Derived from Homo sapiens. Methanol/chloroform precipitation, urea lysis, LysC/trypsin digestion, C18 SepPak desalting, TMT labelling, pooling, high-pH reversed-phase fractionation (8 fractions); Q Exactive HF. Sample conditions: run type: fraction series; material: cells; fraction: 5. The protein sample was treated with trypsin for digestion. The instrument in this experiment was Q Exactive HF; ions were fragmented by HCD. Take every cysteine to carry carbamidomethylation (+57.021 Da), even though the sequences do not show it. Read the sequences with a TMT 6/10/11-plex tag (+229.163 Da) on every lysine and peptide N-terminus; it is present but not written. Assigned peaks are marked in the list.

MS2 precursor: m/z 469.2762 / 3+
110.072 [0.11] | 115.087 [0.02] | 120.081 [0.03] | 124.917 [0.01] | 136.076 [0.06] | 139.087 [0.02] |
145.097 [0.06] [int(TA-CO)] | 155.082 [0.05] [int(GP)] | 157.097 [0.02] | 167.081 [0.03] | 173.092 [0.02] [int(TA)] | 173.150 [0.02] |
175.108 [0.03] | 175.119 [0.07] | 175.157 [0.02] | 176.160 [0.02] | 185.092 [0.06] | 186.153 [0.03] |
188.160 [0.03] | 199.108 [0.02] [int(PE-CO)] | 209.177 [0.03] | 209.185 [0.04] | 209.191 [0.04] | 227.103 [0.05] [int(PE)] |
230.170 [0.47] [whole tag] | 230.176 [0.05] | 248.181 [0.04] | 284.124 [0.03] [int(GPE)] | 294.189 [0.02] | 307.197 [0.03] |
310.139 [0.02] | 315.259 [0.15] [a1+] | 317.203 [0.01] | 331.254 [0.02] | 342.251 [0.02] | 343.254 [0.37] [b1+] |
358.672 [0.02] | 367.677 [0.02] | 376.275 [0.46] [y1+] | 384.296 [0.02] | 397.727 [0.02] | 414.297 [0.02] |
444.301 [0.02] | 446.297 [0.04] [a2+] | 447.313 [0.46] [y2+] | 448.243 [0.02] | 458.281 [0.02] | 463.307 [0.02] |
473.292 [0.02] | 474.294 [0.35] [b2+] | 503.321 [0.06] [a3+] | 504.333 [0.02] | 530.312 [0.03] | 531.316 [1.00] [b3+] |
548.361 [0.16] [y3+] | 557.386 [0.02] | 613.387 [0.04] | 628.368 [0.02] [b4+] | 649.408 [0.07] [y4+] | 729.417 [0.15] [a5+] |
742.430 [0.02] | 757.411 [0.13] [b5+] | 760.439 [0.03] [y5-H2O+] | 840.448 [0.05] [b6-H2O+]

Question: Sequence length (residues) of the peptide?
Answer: It contains 9 residues.

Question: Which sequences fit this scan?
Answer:
#1 LMGPETTAK, firm

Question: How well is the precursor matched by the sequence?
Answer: Error +1.1 ppm vs. calculated m/z 469.2757.

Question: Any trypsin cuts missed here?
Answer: No missed sites.